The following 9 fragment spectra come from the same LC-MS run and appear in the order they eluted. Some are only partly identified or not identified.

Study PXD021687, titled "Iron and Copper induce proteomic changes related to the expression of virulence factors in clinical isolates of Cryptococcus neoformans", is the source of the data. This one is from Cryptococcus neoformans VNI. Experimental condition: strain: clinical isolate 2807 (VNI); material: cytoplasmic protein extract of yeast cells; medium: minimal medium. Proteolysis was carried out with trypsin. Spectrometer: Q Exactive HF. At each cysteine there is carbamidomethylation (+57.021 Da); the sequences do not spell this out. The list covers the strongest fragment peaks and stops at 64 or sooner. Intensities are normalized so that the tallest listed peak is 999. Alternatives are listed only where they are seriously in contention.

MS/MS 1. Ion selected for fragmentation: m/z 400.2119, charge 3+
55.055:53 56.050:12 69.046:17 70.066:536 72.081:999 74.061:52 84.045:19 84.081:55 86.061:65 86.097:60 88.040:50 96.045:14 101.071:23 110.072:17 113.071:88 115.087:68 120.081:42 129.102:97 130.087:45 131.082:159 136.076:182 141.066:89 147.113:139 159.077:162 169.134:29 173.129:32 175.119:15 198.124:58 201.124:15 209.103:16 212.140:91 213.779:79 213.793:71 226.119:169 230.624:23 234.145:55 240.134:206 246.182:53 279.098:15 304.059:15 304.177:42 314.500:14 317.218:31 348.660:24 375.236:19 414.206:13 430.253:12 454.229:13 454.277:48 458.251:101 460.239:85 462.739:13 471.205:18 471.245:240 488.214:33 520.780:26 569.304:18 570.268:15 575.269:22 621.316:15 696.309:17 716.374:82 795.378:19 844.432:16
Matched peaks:
- y1 +K, 147.113
- y1(2+), 74.061
- y2 +V, 246.182
- y3 +A, 317.218
- y4 +H, 454.277
- y5 +D, 569.304
- y6 +F, 716.374
- y7 +Q, 844.432
- y8(2+) +P, 471.245
- y8(3+), 314.500
- y9(2+) +V, 520.780
- b2 +GT, 159.077
- y1-H2O, 129.102
- y1-NH3, 130.087
- y7-NH3(2+), 414.206
- b2-H2O, 141.066
- b3-H2O, 240.134
- a2, 131.082
- int(TV-CO), 173.129
- int(PQ-CO), 198.124
- int(TV), 201.124
- int(HA), 209.103
- int(PQ), 226.119
- int(PQFD), 488.214
- int(PQFDHA), 696.309
- imm. P, 70.066
- imm. V, 72.081
- imm. Q-NH3, 84.045
- imm. K-NH3, 84.081
- imm. D, 88.040
- imm. Q, 101.071
- imm. H, 110.072
- imm. F, 120.081
Likeliest peptide: GTVPQFDHAVK
Reliability: 99%
Other possibilities: none close
Explained intensity: 73%
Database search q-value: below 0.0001
From protein: Alcohol dehydrogenase (NADP ) (CNAG_01896, J9VUF9)

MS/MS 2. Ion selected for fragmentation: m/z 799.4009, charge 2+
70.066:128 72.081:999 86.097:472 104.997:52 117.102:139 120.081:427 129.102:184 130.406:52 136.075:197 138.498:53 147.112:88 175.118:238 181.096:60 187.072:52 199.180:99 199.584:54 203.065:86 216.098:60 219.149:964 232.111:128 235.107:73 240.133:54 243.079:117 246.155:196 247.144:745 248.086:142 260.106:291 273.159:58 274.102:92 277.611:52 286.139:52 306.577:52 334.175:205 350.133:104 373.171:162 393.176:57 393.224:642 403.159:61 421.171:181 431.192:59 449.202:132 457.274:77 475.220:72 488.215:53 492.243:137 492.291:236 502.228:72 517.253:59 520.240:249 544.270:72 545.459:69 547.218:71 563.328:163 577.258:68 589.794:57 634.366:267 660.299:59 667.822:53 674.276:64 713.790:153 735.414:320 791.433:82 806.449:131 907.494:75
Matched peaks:
- y1 +R, 175.118
- y2 +A, 246.155
- y3 +F, 393.224
- y4 +V, 492.291
- y5 +A, 563.328
- y6 +A, 634.366
- y7 +T, 735.414
- y8 +A, 806.449
- y9 +T, 907.494
- b2 +VF, 247.144
- b3 +S, 334.175
- b4 +D, 449.202
- b5 +A, 520.240
- b6 +G, 577.258
- y14-NH3(2+), 667.822
- b4-H2O, 431.192
- b5-H2O, 502.228
- b7-NH3, 674.276
- a2, 219.149
- a5, 492.243
- int(DA), 187.072
- int(SD), 203.065
- int(NT), 216.098
- int(FS), 235.107
- int(SDA), 274.102
- int(FSD), 350.133
- int(FSDA), 421.171
- imm. V, 72.081
- imm. F, 120.081
Likeliest peptide: VFSDAGNTATAAVFAR
Reliability: 99%
Other possibilities: none close
Explained intensity: 66%
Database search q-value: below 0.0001
From protein: Coatomer subunit alpha (CNAG_03554, J9VR74)

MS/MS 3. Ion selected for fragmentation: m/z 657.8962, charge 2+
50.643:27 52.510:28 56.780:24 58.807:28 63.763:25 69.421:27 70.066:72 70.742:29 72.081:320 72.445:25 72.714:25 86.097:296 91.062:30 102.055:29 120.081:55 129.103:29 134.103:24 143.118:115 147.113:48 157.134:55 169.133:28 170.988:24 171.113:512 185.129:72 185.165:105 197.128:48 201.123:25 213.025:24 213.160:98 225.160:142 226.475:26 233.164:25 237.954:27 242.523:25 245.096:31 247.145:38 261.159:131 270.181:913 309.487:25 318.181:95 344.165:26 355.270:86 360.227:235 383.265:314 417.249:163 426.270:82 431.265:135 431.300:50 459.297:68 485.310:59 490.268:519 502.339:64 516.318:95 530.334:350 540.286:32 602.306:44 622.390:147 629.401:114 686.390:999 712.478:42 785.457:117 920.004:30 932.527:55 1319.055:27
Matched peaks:
- y1 +K, 147.113
- y4 +PM(ox)V, 490.268
- y6 +PV, 686.390
- y7 +V, 785.457
- y8 +F, 932.527
- b2 +AV, 171.113
- b3 +V, 270.181
- b4 +I, 383.265
- b5 +F, 530.334
- b6 +V, 629.401
- y1-H2O, 129.103
- y4-CH4SO, 426.270
- y6-CH4SO, 622.390
- a2, 143.118
- a4, 355.270
- a5, 502.339
- int(VP-CO), 169.133
- int(VI-CO), 185.165
- int(VP), 197.128
- int(VI), 213.160
- int(IF-CO), 233.164
- int(PM(ox)), 245.096
- int(FV), 247.145
- int(IF), 261.159
- int(VPM(ox)), 344.165
- int(VIF), 360.227
- int(VVIF), 459.297
- int(PVPM(ox)V), 540.286
- imm. P, 70.066
- imm. V, 72.081
- imm. L/I, 86.097
- imm. F, 120.081
Likeliest peptide: AVVIFVPVPM(ox)VK
Reliability: 99%
Other possibilities: none close
Explained intensity: 80%
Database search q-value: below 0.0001
From protein: 40S ribosomal protein S7 (CNAG_04445, J9VZI7)

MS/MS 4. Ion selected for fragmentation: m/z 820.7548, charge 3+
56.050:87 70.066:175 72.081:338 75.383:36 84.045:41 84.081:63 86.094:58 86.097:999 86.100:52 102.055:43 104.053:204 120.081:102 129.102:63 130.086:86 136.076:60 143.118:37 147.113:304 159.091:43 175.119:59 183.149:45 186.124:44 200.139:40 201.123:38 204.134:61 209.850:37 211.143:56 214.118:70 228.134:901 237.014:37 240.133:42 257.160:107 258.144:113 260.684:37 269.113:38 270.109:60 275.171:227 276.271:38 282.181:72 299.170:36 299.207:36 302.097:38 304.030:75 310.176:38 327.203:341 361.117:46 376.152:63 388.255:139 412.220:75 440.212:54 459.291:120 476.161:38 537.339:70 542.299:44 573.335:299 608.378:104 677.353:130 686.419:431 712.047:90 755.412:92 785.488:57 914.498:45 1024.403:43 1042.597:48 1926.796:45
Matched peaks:
- y1 +K, 147.113
- y2 +Q, 275.171
- y3 +I, 388.255
- y4 +A, 459.291
- y5 +N, 573.335
- y6 +I, 686.419
- y7 +V, 785.488
- b2 +IN, 228.134
- b3 +V, 327.203
- b5 +PL, 537.339
- b6 +A, 608.378
- b7 +M(ox), 755.412
- y1-H2O, 129.102
- y1-NH3, 130.086
- y2-H2O, 257.160
- y2-NH3, 258.144
- b3-NH3, 310.176
- a2, 200.139
- a3, 299.207
- int(PL-CO), 183.149
- int(NV-CO), 186.124
- int(LS), 201.123
- int(PL), 211.143
- int(NV), 214.118
- int(PLA), 282.181
- int(INA), 299.170
- int(GED), 302.097
- int(DMN), 361.117
- int(PLAM(ox)L), 542.299
- imm. P, 70.066
- imm. V, 72.081
- imm. E-H2O, 84.045
- imm. K-NH3, 84.081
- imm. L/I, 86.097
- imm. E, 102.055
- imm. M, 104.053
Likeliest peptide: INVPLAM(ox)LSSSGEDMNVINAIQK
Reliability: 90%
Other possibilities: INVPLAMLSSSGEDM(ox)NVINAIQK [5%]
These differ only in where the modification sits.
Explained intensity: 79%
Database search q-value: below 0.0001
From protein: Dienelactone hydrolase domain-containing protein (CNAG_05638, J9W219)

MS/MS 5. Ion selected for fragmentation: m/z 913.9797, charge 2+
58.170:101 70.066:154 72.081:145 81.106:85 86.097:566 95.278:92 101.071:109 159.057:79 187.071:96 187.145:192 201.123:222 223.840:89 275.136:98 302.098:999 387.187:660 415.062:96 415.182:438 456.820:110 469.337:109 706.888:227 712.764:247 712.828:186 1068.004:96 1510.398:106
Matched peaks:
- y13(2+), 706.888
- b2 +GE, 187.071
- b3 +D, 302.098
- b4 +I, 415.182
- a4, 387.187
- int(SI), 201.123
- imm. P, 70.066
- imm. V, 72.081
- imm. L/I, 86.097
- imm. Q, 101.071
Likeliest peptide: GEDIPADLQSIVDSVLR
Reliability: 60%
Other possibilities: another sequence or form [40%]

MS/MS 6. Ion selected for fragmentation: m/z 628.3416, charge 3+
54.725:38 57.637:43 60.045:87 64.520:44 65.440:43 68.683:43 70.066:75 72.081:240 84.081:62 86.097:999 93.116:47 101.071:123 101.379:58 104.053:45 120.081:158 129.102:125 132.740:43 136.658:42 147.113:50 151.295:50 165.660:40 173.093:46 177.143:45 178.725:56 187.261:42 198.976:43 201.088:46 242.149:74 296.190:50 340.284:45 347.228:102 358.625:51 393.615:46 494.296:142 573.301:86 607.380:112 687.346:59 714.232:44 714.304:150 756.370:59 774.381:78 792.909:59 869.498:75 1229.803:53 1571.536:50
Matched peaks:
- y1 +K, 147.113
- y3 +SL, 347.228
- y4 +F, 494.296
- y5 +I, 607.380
- b5, 573.301
- b6 +N, 687.346
- b7 +S, 774.381
- y1-H2O, 129.102
- b7-H2O, 756.370
- int(EA-CO), 173.093
- int(EA), 201.088
- int(LQ), 242.149
- imm. S, 60.045
- imm. K-NH3, 84.081
- imm. L/I, 86.097
- imm. Q, 101.071
- imm. M, 104.053
- imm. F, 120.081
Likeliest peptide: KIEAMNSLQNFIFSLK
Reliability: 90%
Other possibilities: none close
Explained intensity: 60%
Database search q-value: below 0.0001
From protein: Heat shock 70 kDa protein C (CNAG_06443, J9VW24)

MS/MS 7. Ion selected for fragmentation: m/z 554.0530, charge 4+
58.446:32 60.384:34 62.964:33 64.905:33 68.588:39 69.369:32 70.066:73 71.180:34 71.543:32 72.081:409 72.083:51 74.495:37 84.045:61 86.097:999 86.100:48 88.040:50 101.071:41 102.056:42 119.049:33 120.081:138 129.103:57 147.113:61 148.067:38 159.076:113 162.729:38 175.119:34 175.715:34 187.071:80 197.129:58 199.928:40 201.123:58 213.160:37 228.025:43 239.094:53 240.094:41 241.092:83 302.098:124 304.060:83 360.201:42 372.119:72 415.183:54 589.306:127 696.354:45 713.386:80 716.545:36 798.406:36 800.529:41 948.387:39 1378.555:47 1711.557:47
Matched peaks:
- y1 +R, 175.119
- y3 +GQ, 360.201
- y6 +GTA, 589.306
- b2 +DA, 187.071
- b3 +D, 302.098
- b4 +L, 415.183
- b7 +PLA, 696.354
- a1, 88.040
- a2, 159.076
- int(VL), 213.160
- imm. P, 70.066
- imm. V, 72.081
- imm. Q-NH3, 84.045
- imm. L/I, 86.097
- imm. Q, 101.071
- imm. F, 120.081
Likeliest peptide: DADLPLALQSVLFAAVGTAGQR
Reliability: 90%
Other possibilities: none close
Explained intensity: 61%
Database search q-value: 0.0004
From protein: aldehyde dehydrogenase (NAD(+)) (CNAG_00735, J9VME7)

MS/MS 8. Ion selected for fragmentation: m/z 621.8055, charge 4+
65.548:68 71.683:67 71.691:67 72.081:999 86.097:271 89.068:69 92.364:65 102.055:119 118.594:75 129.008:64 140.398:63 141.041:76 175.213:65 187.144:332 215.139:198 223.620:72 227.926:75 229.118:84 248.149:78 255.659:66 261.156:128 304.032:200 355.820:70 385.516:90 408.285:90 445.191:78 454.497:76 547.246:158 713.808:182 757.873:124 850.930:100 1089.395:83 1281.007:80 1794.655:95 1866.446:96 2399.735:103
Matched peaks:
- y2 +NK, 261.156
- y5 +GND, 547.246
- b2 +TL, 215.139
- b4 +DD, 445.191
- a2, 187.144
- int(LD), 229.118
- imm. V, 72.081
- imm. L/I, 86.097
- imm. E, 102.055
Likeliest peptide: TLDDAVDAAVEAGLHFAVAAGNDNK
Reliability: 60%
Other possibilities: another sequence or form [40%]

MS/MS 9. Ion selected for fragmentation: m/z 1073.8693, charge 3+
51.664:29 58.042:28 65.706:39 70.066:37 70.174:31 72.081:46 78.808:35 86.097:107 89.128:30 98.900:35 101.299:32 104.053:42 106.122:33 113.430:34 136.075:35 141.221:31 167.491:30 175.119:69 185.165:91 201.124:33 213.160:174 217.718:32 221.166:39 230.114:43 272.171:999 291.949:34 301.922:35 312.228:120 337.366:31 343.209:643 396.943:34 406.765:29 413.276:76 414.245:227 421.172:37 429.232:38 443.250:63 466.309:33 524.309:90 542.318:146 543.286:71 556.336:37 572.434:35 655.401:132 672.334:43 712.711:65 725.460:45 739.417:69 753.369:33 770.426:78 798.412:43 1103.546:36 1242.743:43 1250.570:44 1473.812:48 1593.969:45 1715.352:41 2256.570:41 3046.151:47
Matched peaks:
- y1 +R, 175.119
- y2 +P, 272.171
- y3 +A, 343.209
- y4 +A, 414.245
- y5 +E, 543.286
- y6 +E, 672.334
- b2 +VI, 213.160
- b3 +V, 312.228
- b4 +T, 413.276
- b5 +E, 542.318
- b6 +I, 655.401
- b7 +D, 770.426
- b5-H2O, 524.309
- a2, 185.165
- int(VT), 201.124
- int(AGYE), 421.172
- int(IVTE), 443.250
- imm. P, 70.066
- imm. V, 72.081
- imm. L/I, 86.097
- imm. M, 104.053
- imm. Y, 136.075
Likeliest peptide: VIVTEIDPINALQAAM(ox)AGYEVTTMEEAAPR
Reliability: 45%
Other possibilities: VIVTEIDPINALQAAMAGYEVTTM(ox)EEAAPR [40%]
These differ only in where the modification sits.
From protein: Adenosylhomocysteinase (CNAG_00886, J9VRJ9)